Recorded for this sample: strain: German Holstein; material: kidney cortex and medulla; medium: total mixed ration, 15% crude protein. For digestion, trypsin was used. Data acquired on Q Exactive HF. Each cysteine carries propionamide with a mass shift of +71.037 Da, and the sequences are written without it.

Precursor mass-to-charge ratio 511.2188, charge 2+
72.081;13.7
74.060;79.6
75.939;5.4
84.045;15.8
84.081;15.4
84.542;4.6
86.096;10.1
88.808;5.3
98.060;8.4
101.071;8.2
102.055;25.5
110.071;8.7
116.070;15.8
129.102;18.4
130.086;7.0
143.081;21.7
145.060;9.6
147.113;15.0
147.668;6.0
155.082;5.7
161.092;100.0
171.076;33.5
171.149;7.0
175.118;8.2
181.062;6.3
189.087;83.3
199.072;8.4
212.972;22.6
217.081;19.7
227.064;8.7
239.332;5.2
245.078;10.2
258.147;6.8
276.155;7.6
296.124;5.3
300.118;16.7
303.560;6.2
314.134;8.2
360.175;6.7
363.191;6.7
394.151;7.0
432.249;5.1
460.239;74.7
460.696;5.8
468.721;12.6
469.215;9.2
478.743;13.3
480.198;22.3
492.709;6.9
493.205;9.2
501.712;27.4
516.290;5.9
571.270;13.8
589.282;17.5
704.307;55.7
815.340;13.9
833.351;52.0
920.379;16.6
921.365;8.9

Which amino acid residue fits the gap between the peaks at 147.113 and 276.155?
It works out to 129.042, which fits glutamate (E) (residue mass 129.043).

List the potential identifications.
TSEDEPSEK
Certainty: 99%

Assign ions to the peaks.
a(1) 74.06, immonium E-H2O 84.05, immonium K-NH3 84.08, immonium E 102.06, y(1)-H2O 129.10, y(1)-NH3 130.09, y(1) 147.11, a(2) 161.09, b(2)-H2O 171.08, b(2) 189.09, SE-H2O internal 199.07, SE internal 217.08, ED-H2O internal 227.06, ED internal 245.08, y(2)-H2O 258.15, y(2) 276.16, EPS-H2O internal 296.12, b(3)-H2O 300.12, EPS internal 314.13, y(4) 460.24, y(8)++ 460.70, y(5)-H2O 571.27, y(5) 589.28, y(6) 704.31, y(7)-H2O 815.34, y(7) 833.35, y(8) 920.38

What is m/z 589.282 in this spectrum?
For m/z 589.282, the assignment is y(5): the last 5 residues (EPSEK), charge 1+.